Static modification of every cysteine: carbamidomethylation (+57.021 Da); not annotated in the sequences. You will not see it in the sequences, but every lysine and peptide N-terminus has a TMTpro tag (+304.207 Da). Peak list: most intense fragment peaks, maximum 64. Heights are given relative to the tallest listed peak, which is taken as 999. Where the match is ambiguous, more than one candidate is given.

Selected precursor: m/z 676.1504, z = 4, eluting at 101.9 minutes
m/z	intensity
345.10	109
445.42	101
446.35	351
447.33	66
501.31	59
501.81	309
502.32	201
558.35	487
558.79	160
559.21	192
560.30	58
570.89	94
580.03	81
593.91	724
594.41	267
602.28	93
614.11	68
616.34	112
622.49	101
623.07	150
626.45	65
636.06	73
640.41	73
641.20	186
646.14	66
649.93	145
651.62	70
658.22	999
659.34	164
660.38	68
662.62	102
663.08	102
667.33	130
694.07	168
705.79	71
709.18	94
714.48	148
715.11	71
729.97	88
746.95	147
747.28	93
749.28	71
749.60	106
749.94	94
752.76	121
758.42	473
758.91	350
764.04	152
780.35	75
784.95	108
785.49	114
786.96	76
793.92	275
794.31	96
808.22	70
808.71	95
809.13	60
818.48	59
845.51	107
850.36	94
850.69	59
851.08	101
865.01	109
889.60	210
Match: LVVSEGILAGTTVALQGQTITLGR, probability 90%
Calculated mass: 2700.5710 Da
Error: +0.5 ppm
Bond coverage: 11 of 23
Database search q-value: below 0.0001
From protein: FHA domain-containing protein (KY5_4102c, A0A291QBE0)
Position in protein: 79-102
Observed mass: 2700.572 Da
Annotation: 345.10 -> y3 | 446.35 -> y4 | 447.33 -> y4 iso1 | 501.81 -> b7²⁺ | 558.35 -> b8²⁺ | 593.91 -> b9²⁺ | 616.34 -> b3 | 729.97 -> y14²⁺ | 758.42 -> y15²⁺ | 793.92 -> y16²⁺ | 808.71 -> b14²⁺ | 845.51 -> y8 | 850.69 -> y17²⁺ | 865.01 -> b15²⁺ | 889.60 -> b6

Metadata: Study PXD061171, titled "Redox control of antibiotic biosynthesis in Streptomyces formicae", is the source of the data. Sample source (organism): Streptomyces formicae. Recorded for this sample: material: whole-cell biomass; medium: SFM agar; time: 5 days growth. Proteins were cut into peptides with trypsin. Data were collected with CID fragmentation on Orbitrap Eclipse. The fragment scans are low resolution (about ±0.5 m/z).